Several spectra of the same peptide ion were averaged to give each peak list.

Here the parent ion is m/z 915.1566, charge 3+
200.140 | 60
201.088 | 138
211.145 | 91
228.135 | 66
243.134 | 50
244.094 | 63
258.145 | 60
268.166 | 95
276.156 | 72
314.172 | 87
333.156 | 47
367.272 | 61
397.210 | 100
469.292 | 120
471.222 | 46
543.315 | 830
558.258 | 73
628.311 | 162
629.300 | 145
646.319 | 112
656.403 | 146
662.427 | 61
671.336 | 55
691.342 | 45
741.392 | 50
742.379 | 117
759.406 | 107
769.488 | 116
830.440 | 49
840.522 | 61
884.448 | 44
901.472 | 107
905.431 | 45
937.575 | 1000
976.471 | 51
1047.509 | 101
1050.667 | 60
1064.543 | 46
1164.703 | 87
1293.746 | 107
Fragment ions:
y2 276.16
y5 543.32
y6 656.40
y7 769.49
y8 840.52
y9 937.58
y9²⁺ 469.29
y10 1050.67
y11 1164.70
y12 1293.75
b2 201.09
b3 314.17
b6 646.32
b7 759.41
b8 830.44
b9 901.47
b10 1064.54
y2-H2O 258.15
b5-NH3 558.26
b6-H2O 628.31
b6-NH3 629.30
b7-H2O 741.39
b7-NH3 742.38
b9-NH3 884.45
b10-NH3 1047.51
internal-NL-CO 200.14
internal-LP 211.15
internal-NL 228.14
internal-IE 243.13
internal-EN 244.09
internal-PAV 268.17
internal-FNA 333.16
internal-PAVE 397.21
Putative IDs:
#1 EALFNAIAAYASN(deam)IENLPALLPAVEK (very high, 98%)
Modifications: deamidation on N13
Explained intensity: 93%
Cleavages seen: 16 of 25
Source protein: Flavohemoprotein (hmp, P24232)
Position in protein: 55-80

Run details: The sample material stems from Escherichia coli. Tandem mass spectra were obtained by HCD.